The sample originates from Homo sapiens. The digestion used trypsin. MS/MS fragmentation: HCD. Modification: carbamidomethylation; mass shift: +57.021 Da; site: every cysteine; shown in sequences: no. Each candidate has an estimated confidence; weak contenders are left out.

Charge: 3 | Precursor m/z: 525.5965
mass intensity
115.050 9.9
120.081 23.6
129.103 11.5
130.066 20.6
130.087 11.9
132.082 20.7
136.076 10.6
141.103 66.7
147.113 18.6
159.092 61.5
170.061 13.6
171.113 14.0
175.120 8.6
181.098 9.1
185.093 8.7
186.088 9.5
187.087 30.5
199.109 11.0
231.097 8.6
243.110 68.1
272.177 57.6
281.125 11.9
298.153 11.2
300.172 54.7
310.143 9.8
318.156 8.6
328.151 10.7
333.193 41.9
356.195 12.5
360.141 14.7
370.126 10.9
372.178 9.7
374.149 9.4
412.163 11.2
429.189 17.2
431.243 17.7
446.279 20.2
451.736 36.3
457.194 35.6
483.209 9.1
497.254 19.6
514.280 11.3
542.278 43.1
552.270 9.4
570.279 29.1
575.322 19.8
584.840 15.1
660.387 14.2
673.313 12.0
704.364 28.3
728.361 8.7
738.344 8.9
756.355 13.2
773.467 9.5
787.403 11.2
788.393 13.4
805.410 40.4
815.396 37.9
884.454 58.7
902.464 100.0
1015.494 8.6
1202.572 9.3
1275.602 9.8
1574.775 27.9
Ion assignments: {"147.11": "y1 +K", "333.19": "y2 +W", "446.28": "y3 +L", "575.32": "y4 +E", "704.36": "y5 +E", "805.41": "y6 +T", "902.46": "y7 +P", "451.74": "y7^2+", "1275.60": "y11", "300.17": "b2 +LW", "542.28": "b5 +GGQ", "673.31": "b6 +M", "129.10": "y1-18", "130.09": "y1-17", "787.40": "y6-18", "788.39": "y6-17", "884.45": "y7-18", "1015.49": "y8-18", "272.18": "a2", "514.28": "a5", "1574.78": "precursor", "115.05": "GG internal", "171.11": "PT-28 internal", "181.10": "PT-18 internal", "186.09": "GQ internal", "199.11": "PT internal", "231.10": "TE internal", "243.11": "GGQ internal", "310.14": "PTE-18 internal", "328.15": "PTE internal", "360.14": "TEE internal", "372.18": "EEL internal", "374.15": "GGQM internal", "429.19": "WGGQ internal", "457.19": "PTEE internal", "570.28": "PTEEL internal", "756.36": "PTEELW internal", "159.09": "imm W"}
Proposed sequence: LWGGQMPTEELWK - 99%
Molecular formula: C73H107N17O20S
Monoisotopic mass: 1573.7599 Da
Share of listed intensity explained: 70%
Taxon: Homo sapiens
Neutral mass: 1573.768 Da
Order not fixed by the main ion series: L1-W2, G3-Q5